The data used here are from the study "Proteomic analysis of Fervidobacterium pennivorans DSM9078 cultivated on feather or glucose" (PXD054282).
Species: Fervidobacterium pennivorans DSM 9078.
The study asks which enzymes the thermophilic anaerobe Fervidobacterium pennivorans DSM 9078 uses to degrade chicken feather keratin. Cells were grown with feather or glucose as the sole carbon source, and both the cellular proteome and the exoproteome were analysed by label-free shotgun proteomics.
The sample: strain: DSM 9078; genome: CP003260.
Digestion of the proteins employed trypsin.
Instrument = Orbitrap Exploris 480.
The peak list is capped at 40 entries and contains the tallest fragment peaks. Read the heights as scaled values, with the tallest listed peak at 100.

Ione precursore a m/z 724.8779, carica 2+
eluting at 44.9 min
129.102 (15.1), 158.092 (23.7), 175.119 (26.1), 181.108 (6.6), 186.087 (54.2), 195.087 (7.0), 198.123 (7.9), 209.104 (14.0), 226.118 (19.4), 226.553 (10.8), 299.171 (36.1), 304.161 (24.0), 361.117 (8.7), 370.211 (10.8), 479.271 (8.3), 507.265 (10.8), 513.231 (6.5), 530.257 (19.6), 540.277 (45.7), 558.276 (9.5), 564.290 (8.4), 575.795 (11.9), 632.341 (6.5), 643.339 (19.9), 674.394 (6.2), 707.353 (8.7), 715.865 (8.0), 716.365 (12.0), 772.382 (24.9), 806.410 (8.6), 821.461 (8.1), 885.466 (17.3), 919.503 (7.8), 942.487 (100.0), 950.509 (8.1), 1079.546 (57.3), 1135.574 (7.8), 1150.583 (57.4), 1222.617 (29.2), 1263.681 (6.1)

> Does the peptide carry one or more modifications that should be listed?
None.

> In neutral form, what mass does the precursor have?
In daltons, 1447.741, from (m/z − 1.00728) × 2.

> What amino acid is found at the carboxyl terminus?
Arginine, written R.

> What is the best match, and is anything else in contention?
NAIAHGIELPEER
Confidence: very strong, 99%

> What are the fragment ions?
y8 = 942.487 | y10 = 1150.583 | y9 = 1079.546 | b2 = 186.087 | y9²⁺ = 540.277 | b3 = 299.171 | y1 = 175.119 | y6 = 772.382 | y2 = 304.161 | a2 = 158.092 | y5 = 643.339 | y4 = 530.257 | y7 = 885.466 | int. AH = 209.104 | prec-NH3²⁺ = 716.365 | y10²⁺ = 575.795 | b5 = 507.265 | b4 = 370.211 | b8 = 806.410 | b6 = 564.290 | a5 = 479.271 | prec-H2O²⁺ = 715.865 | b9 = 919.503 | int. HG = 195.087 | int. AH-CO = 181.108 | y11²⁺ = 632.341 | y4-NH3 = 513.231

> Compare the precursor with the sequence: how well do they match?
The theoretical m/z is 724.8782, which gives an error of -0.5 ppm.

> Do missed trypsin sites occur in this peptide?
Missed cleavages: none.

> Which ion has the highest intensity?
Peak m/z 942.487 -> y8: the last 8 residues (GIELPEER), charge 1+.